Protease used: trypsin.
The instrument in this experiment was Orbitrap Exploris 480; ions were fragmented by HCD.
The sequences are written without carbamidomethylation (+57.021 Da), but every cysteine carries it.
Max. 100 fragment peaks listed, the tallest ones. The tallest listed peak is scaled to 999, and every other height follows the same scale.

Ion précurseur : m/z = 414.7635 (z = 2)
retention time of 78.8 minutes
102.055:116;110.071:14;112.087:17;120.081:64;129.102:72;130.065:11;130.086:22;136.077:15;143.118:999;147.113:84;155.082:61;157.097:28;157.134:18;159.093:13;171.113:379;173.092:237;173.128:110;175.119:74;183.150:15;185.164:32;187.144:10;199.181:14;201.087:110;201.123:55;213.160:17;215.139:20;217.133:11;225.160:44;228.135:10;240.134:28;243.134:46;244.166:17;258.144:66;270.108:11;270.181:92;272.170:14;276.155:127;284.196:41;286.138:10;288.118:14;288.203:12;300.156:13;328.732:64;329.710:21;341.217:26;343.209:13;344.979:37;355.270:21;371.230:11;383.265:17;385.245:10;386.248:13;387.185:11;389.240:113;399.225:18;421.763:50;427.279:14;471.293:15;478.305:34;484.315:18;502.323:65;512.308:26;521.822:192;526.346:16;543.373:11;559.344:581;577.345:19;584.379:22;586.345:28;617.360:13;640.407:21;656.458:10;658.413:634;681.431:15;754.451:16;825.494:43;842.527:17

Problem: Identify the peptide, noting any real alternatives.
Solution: GLVGLLEK
How sure: 0.98

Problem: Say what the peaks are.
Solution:
immonium E: 102.055
y1-H2O+: 129.102
y1-NH3+: 130.086
a2+: 143.118
y1+: 147.113
int(VG): 157.097
b2+: 171.113
int(LV-CO): 185.164
int(LV): 213.160
int(LE-CO): 215.139
int(LE): 243.134
y2-H2O+: 258.144
b3+: 270.181
y2+: 276.155
int(GLL): 284.196
y6++: 329.710
y3-H2O+: 371.230
int(LVGL): 383.265
y7++: 386.248
y3+: 389.240
y4-H2O+: 484.315
y4+: 502.323
y5+: 559.344
y6-H2O+: 640.407
y6+: 658.413

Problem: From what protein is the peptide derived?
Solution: phosphoserine transaminase (serC, Q1MC80, Rhizobium johnstonii), residues 332 to 339; number of other genes with the same peptide: 16.

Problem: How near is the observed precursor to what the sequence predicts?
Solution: The deviation from the calculated m/z of 414.7631 is +1.0 ppm.